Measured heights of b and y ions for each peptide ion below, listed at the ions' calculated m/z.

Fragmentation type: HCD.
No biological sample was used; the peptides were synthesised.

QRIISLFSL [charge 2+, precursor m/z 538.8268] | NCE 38
{711.4512, 100} <b6>; {219.1339, 72} <y2>; {598.3671, 50} <b5>
{132.1019, 42} <y1>; {858.5196, 39} <b7>; {511.3351, 12} <b4>
{285.1670, 10} <b2>; {398.2510, 7} <b3>; {945.5516, 7} <b8>
{299.6872, 3} <b5++>; {366.2024, 2} <y3>

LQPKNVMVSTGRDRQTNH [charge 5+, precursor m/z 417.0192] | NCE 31
{156.0768, 100} <y1>; {586.2818, 85} <y10++>; {635.8160, 71} <y11++>
{701.3362, 69} <y12++>; {242.1499, 39} <b2>; {424.2131, 31} <y11+++>
{467.8932, 20} <y12+++>; {581.6287, 15} <y15+++>; {750.8704, 14} <y13++>
{807.8919, 13} <y14++>; {542.7657, 12} <y9++>; {391.1903, 11} <y10+++>
{538.9304, 10} <y14+++>; {655.3270, 8} <y5>; {328.1672, 5} <y5++>
{492.2419, 5} <y8++>; {500.9160, 5} <y13+++>; {270.1197, 3} <y2>
{581.3406, 3} <b5>; {499.2259, 2} <y4>

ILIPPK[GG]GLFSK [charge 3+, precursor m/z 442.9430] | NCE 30
{494.2847, 100} <y8++>; {227.1754, 30} <b2>; {890.5094, 17} <y7>
{445.7584, 13} <y7++>; {551.3188, 11} <y5>; {987.5622, 9} <y8>
{234.1448, 7} <y2>; {550.8268, 5} <y9++>; {147.1128, 4} <y1>
{381.2133, 4} <y3>; {793.4567, 2} <y6>; {340.2595, 1} <b3>

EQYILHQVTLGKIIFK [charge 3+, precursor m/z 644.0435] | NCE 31
{837.0110, 100} <y14++>; {642.3953, 71} <y11++>; {698.9374, 67} <y12++>
{705.4658, 53} <y6>; {755.4794, 51} <y13++>; {919.5975, 50} <y8>
{294.1812, 36} <y2>; {818.5499, 32} <y7>; {258.1085, 30} <b2>
{1018.6660, 29} <y9>; {147.1128, 25} <y1>; {1146.7245, 21} <y10>
{407.2653, 20} <y3>; {520.3494, 13} <y4>; {409.7786, 10} <y7++>
{460.3024, 9} <y8++>; {421.1718, 8} <b3>; {648.4443, 8} <y5>
{573.8659, 4} <y10++>; {912.4574, 3} <b7>; {1283.7834, 3} <y11>

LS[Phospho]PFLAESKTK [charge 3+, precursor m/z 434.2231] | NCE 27
{663.3672, 100} <y6>; {776.4512, 66} <y7>; {592.3301, 61} <y5>
{510.7899, 57} <y9++>; {463.2875, 50} <y4>; {923.5197, 34} <y8>
{281.0897, 30} <b2>; {462.2635, 22} <y8++>; {525.2109, 21} <b4>
{232.1474, 18} <y4++>; {248.1605, 16} <y2>; {147.1128, 11} <y1>
{332.1872, 10} <y6++>; {388.7292, 9} <y7++>; {376.2554, 8} <y3>
{296.6687, 2} <y5++>; {638.2949, 2} <b5>